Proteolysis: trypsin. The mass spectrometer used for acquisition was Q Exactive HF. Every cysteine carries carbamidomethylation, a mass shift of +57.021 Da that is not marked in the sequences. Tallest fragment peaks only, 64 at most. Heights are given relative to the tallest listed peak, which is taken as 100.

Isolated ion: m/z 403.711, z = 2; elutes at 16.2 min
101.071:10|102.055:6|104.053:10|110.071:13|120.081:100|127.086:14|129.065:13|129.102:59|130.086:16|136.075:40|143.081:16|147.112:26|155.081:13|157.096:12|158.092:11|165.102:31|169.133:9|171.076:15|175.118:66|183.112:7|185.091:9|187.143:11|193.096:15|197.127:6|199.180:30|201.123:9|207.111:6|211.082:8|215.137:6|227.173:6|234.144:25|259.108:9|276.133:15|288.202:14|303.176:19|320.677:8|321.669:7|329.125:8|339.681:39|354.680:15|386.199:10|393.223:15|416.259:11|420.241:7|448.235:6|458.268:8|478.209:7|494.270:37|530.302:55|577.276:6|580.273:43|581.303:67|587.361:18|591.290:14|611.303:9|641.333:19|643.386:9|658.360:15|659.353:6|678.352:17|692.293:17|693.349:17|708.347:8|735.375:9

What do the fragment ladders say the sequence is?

Precursor record: m/z 403.711 | charge 2+ | neutral mass 805.407 Da.

y ladder as read from the C-terminus, with water plus a proton (19.018) as the base:
y1 175.118: +156.100 = R
y3 393.223: +218.105 = a gap that may be A + F (this step gives no order)
y4 494.270: +101.047 = T
y5 581.303: +87.033 = S
y6 678.352: +97.049 = P
y7 735.375: +57.023 = G
From: last y ion; to: whole peptide (MH+); difference: 71.04 = A

So far the sequence reads AGPST[gap 218.105]R, with masses in place of the unread parts.

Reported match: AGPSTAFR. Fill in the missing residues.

The gap of 218.105 is AF, calculated 218.106.
The peptide's calculated mass is 805.408 Da.

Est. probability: 0.99
Interpreted peaks: 101.071 [a_2], 120.081 [imm. F], 129.065 [b_2], 158.092 [y_1-17], 175.118 [y_1], 339.681 [y_6(2+)], 393.223 [y_3], 494.270 [y_4], 581.303 [y_5], 678.352 [y_6], 735.375 [y_7]